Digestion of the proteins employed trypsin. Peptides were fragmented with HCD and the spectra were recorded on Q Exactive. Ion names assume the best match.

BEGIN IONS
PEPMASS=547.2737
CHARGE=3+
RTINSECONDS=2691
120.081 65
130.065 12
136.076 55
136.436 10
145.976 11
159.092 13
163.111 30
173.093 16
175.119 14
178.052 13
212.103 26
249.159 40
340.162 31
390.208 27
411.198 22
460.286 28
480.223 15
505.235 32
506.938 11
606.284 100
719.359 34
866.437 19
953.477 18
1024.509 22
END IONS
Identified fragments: {"175.12": "y1", "390.21": "y3", "505.24": "y4", "606.28": "y5", "719.36": "y6", "866.44": "y7", "953.48": "y8", "1024.51": "y9", "249.16": "a2", "212.10": "PN internal", "340.16": "PNQ internal", "411.20": "PNQA internal", "120.08": "immonium F", "136.08": "immonium Y"}
What it could be: {"LYPNQASFITDNTR": 0.99}
Modifications: none
Intensity explained: 76%
Cleavages seen: 8 of 13
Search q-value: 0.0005